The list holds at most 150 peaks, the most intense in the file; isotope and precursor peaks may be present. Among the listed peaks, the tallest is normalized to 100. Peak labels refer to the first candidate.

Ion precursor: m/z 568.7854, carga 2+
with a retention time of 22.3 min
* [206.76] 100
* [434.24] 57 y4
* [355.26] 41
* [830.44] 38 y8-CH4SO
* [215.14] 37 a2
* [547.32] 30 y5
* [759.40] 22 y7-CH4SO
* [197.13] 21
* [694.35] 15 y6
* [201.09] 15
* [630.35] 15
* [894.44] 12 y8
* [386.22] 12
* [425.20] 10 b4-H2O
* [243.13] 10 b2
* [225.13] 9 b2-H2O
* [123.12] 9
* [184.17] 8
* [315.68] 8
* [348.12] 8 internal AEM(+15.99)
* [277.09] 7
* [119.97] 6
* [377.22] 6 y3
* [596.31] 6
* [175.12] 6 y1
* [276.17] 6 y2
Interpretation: ELAEM(+15.99)LGTTR
Posterior probability: 99%
Could also be: none
Elemental formula: C46H81N13O18S
Monoisotopic mass: 1135.5543 Da
Precursor error: +1.7 ppm
Intensity explained: 52%
Backbone bonds with an ion: 7 of 9
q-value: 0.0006
Protein: Uncharacterized HTH-type transcriptional regulator PF2053 (PF2053, Q8TZE2)
Position in protein: 25-34
Protein's organism: Pyrococcus furiosus
Precursor neutral mass: 1135.556 Da

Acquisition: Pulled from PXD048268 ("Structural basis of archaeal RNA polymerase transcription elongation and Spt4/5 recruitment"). This one is from Pyrococcus furiosus. Digestion was done with trypsin. The data come from Q Exactive HF.